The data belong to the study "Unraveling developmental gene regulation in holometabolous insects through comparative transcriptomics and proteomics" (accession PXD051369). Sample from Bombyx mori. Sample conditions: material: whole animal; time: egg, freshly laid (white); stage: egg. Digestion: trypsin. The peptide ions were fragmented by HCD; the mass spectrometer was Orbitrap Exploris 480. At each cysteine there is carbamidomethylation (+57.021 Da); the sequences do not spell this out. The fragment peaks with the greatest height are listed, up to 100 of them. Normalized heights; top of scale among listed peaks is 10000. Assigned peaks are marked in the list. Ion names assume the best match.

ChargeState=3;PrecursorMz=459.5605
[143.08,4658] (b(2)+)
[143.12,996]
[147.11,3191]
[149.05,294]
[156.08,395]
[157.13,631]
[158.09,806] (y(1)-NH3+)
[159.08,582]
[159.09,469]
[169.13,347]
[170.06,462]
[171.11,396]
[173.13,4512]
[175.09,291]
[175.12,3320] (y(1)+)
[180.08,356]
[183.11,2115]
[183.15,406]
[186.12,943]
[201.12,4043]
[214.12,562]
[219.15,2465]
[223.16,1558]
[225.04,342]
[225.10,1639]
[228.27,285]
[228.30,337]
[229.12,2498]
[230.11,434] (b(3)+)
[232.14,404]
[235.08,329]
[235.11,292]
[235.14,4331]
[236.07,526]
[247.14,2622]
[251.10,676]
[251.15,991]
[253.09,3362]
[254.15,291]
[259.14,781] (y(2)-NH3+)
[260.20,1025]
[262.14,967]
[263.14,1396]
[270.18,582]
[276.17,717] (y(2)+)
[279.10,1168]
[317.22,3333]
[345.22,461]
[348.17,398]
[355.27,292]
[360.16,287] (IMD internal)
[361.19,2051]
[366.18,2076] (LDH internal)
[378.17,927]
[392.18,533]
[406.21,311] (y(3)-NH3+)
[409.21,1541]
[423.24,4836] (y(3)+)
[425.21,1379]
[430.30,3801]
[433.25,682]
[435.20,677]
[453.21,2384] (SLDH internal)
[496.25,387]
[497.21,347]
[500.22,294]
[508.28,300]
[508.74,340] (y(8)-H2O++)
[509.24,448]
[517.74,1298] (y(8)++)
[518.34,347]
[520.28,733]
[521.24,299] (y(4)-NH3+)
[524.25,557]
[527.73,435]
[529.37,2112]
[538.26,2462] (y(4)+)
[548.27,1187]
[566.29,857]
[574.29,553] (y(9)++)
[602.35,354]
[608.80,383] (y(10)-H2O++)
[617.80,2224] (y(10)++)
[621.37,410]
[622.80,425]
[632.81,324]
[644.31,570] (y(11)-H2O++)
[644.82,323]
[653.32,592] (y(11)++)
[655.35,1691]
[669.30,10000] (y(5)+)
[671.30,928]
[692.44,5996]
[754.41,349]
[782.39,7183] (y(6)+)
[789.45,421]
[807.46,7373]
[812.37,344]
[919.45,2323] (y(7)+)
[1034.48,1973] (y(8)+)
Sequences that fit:
* AASLDHIMDFTR (99%)
Modifications: none | Elemental formula: C59H93N17O19S | Mass error: +3.1 ppm | Matched intensity: 36% | Bonds covered: 11 of 11 | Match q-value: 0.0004 | Neutral mass: 1375.660 Da | Residues whose order the peaks leave open: none